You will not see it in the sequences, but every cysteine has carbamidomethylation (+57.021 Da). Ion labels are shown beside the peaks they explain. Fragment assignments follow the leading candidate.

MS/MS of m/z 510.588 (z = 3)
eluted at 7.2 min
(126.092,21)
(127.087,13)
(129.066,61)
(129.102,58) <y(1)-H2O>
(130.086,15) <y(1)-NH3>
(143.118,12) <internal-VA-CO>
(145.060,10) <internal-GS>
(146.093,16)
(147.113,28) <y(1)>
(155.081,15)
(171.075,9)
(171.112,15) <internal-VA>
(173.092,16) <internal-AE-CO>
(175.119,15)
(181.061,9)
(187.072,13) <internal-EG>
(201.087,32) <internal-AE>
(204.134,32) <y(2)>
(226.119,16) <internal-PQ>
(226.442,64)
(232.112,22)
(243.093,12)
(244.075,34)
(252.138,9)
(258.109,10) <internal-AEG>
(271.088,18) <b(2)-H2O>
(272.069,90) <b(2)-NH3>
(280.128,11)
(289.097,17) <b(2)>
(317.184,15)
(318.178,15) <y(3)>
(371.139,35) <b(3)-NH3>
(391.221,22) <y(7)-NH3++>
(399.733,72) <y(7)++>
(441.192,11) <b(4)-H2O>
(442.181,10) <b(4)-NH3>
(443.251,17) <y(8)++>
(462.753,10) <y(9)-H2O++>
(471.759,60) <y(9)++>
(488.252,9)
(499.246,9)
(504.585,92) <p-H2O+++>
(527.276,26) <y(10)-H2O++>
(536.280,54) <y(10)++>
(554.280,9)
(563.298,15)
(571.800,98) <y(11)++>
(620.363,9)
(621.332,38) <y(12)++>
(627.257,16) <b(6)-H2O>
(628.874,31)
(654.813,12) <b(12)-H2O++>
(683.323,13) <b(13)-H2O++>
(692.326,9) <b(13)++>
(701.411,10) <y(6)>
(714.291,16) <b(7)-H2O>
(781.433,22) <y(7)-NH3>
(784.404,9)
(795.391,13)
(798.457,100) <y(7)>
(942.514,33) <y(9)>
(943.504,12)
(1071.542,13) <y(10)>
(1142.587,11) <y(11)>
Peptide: QCVAEGSPQRVNGK [99%]
Calculated mass: 1528.7416 Da
Matched intensity: 73%
Backbone bonds with an ion: 10 of 13
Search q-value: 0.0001
Protein match: Nidogen-1 (NID1, P14543)
Taxon: Homo sapiens
Measured neutral mass: 1528.742 Da
Order taken from the database: Q1-C2, Q9-V11

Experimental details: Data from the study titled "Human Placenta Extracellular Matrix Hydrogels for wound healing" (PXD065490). Sampled organism(s): Homo sapiens. Experimental condition: material: decellularized placental extracellular matrix. Enzymatic digestion was performed using trypsin. The data come from Orbitrap Exploris 480.